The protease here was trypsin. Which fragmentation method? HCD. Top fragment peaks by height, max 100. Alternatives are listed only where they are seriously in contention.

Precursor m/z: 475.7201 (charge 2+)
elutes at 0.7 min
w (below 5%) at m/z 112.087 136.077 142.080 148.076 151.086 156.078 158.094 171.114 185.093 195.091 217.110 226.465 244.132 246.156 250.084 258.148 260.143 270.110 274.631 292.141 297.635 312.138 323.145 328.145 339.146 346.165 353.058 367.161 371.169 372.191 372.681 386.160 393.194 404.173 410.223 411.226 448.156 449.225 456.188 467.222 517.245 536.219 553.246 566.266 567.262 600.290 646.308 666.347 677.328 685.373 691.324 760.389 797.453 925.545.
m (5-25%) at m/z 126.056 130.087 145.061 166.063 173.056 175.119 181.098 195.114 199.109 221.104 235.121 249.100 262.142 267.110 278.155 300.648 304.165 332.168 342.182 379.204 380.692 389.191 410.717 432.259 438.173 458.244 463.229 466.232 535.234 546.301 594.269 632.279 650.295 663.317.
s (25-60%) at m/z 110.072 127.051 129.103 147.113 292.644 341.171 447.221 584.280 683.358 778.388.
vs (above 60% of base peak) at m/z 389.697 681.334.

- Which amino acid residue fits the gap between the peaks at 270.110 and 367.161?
  They sit 97.051 apart, and that matches proline (P) (residue mass 97.053).

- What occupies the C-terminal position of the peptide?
  K, that is, lysine.

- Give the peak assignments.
  y1+ 147.113; y2+ 262.142; y4+ 447.221; y5+ 584.280; y5++ 292.644; y6+ 681.334; y6++ 341.171; y7+ 778.388; y7++ 389.697; b2+ 173.056; b3+ 270.110; b4+ 367.161; y1-H2O+ 129.103; y1-NH3+ 130.087; y2-H2O+ 244.132; y3-H2O+ 372.191; y5-H2O+ 566.266; y6-H2O+ 663.317; y6-H2O++ 332.168; y7-H2O++ 380.692; a2+ 145.061; internal PP 195.114; internal PH 235.121; internal PHG 292.141; internal HGQ 323.145; internal HGQD 438.173; internal PPHGQD 632.279; Imm-H 110.072

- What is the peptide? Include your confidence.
  * GDPPHGQDK	99%

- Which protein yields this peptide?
  Methylenetetrahydrofolate reductase (LOC123105606, W5FX66), residues 112 to 120; number of other genes with the same peptide: 1.